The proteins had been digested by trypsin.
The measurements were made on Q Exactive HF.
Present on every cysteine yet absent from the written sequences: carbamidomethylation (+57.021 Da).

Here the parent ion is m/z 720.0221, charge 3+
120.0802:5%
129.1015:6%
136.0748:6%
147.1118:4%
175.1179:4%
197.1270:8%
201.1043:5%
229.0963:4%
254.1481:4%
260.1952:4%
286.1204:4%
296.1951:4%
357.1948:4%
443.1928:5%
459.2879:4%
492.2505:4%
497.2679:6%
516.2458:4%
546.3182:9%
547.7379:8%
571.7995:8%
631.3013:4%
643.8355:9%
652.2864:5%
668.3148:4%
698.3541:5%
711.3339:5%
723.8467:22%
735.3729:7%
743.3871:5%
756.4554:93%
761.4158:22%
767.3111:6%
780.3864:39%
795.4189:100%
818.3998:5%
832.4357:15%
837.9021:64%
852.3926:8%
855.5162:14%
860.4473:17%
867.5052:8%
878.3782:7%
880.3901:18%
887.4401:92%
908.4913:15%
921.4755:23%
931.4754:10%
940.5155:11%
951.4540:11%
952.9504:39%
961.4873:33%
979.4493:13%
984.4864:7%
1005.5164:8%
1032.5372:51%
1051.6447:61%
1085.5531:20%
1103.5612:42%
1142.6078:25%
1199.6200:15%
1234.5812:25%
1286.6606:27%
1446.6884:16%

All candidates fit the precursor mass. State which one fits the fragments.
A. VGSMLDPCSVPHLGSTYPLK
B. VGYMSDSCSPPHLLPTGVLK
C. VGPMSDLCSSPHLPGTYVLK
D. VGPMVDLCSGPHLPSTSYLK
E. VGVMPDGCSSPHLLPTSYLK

Answer: D, VGPMVDLCSGPHLPSTSYLK.

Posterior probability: 0.99
Explained peaks: y7 (795.4189); y16^2+ (887.4401); y15^2+ (837.9021); y17^2+ (952.9504); y14^2+ (780.3864); y12 (1286.6606); y10 (1142.6078); y13^2+ (723.8467); y13 (1446.6884); y11 (1199.6200); y8 (908.4913); y12^2+ (643.8355); y10^2+ (571.7995); Imm-Y (136.0748); a2 (129.1015); int(PM-CO) (201.1043); y6 (698.3541); int(PMVD) (443.1928); y2 (260.1952); y1 (147.1118); b3 (254.1481); int(GPM) (286.1204); int(PM) (229.0963)